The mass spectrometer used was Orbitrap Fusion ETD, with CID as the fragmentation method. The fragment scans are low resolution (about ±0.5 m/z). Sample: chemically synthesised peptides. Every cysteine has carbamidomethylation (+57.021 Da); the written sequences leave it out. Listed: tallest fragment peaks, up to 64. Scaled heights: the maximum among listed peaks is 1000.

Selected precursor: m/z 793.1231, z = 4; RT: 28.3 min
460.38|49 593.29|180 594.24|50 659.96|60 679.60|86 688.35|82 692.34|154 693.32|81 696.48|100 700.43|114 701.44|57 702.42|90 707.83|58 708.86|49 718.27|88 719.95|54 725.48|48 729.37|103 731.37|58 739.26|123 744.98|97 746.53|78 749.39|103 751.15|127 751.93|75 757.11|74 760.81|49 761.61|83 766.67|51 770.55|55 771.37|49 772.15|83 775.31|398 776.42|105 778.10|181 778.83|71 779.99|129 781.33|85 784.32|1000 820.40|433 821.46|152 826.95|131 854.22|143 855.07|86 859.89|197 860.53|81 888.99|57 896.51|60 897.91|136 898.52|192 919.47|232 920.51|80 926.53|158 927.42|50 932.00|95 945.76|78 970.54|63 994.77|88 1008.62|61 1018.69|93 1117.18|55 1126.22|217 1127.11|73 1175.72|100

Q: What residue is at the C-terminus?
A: Lysine (K).

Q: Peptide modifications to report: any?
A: None to report.

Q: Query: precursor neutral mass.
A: 3168.463 Da, i.e. (m/z − 1.00728) × 4.

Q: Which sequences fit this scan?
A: STHLSESESLPEHCLSGPSSQVQVDTTEK 0.99

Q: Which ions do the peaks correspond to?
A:
mz,ion
593.29,y5
594.24,y5 isotope
659.96,y12^2
688.35,y13^2
692.34,y6
693.32,y6 isotope
700.43,y19^3
784.32,b22^3
820.40,y7
821.46,y7 isotope
826.95,b23^3
897.91,b16^2
919.47,y8
920.51,y8 isotope
926.53,b17^2
932.00,b26^3
994.77,y27^3
1018.69,b19^2
1126.22,b21^2
1175.72,b22^2

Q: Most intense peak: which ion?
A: m/z 784.32 is b22^3: the first 22 residues (STHLSESESLPEHCLSGPSSQV), charge 3+.

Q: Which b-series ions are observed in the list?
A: b16, b17, b19, b21, b22, b23 and b26.

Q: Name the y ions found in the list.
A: y5, y6, y7, y8, y12, y13, y19 and y27.